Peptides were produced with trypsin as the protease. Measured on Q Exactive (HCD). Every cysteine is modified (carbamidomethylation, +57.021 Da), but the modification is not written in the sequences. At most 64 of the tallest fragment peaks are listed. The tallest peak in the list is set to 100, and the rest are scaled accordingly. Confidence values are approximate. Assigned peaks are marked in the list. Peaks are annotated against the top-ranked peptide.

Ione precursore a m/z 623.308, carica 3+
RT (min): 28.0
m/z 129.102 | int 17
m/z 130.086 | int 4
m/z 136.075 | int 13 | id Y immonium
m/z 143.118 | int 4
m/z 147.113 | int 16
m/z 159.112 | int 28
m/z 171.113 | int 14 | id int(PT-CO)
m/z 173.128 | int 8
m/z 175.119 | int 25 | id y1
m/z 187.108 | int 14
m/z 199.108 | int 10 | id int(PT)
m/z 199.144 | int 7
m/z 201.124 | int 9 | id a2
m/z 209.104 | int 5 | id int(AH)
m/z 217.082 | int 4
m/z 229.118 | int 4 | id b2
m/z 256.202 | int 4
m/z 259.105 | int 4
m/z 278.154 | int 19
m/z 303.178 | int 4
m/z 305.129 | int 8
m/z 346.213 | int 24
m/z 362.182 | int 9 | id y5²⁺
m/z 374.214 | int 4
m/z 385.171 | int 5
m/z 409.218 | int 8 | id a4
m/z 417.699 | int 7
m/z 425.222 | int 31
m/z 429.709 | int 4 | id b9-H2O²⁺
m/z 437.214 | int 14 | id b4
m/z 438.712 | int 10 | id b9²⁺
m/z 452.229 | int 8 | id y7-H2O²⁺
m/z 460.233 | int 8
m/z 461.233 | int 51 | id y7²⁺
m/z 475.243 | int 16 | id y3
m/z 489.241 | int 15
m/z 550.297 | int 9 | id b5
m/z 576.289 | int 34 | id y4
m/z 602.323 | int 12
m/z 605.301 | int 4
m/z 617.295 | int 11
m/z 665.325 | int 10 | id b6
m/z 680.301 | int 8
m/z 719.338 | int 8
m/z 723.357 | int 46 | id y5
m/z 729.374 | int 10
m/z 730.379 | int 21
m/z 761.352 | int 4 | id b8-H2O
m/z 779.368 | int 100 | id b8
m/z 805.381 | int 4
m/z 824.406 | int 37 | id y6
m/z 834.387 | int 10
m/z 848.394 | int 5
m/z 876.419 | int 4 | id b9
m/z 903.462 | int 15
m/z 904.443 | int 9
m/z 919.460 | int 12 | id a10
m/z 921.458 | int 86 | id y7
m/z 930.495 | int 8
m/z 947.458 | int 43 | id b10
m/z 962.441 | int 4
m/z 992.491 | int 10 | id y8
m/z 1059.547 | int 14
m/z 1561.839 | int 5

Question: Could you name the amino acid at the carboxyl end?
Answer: Arginine [R].

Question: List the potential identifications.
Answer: VEAHLN[+0.9840]GGPAPTFTYHR
Certainty: near certain, 99%

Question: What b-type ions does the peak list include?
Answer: b2, b4, b5, b6, b8, b9 and b10.

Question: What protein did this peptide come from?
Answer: Glycoside hydrolase family protein 48 (PSYICH_LOCUS4914, A0A9P0CRY6), residues 606 to 622.